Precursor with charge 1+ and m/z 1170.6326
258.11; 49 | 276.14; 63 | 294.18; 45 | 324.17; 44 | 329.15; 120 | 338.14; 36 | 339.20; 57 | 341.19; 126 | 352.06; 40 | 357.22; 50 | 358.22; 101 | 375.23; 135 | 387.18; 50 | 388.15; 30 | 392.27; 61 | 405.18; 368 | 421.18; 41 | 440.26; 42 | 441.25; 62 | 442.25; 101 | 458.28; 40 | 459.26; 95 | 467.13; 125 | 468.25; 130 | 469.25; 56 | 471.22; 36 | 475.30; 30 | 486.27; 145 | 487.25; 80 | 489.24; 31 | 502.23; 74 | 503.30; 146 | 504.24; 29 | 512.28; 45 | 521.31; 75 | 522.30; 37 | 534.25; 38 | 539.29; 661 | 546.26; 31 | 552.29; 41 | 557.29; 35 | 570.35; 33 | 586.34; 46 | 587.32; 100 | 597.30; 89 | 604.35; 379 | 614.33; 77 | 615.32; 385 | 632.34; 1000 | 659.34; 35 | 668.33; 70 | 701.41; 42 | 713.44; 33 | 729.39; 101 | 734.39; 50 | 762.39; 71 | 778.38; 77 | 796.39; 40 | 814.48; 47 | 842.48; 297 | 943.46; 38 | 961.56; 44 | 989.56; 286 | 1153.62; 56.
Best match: KVFQEPLFY, 0.99
Formula: C59H83N11O14
Calculated monoisotopic mass: 1169.6121 Da
From protein: Procathepsin L (CTSL, P07711)
Location: 104-112
Assignments:
  258.11 QE internal
  276.14 FQ internal
  329.15 y2
  358.22 PLF internal
  405.18 FQE internal
  468.25 QEPL internal
  469.25 QEPL internal 13C
  475.30 a4
  486.27 b4-NH3
  487.25 EPLF internal
  502.23 FQEP internal
  503.30 b4
  504.24 VFQE internal
  539.29 y4
  604.35 a5
  614.33 b5-H2O
  615.32 b5-NH3
  632.34 b5
  668.33 y5
  701.41 a6
  729.39 b6
  778.38 y6-H2O
  796.39 y6
  814.48 a7
  842.48 b7
  943.46 y7
  961.56 a8
  989.56 b8

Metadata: Sample: Homo sapiens. Recorded for this sample: material: pancreatic islets; clinical group: non-diabetic donor; treatment: none (untreated); extract: HLA class I-bound peptides (W6/32 immunoprecipitation). Digestion: none; peptides measured without protease treatment. MS/MS acquired on timsTOF SCP.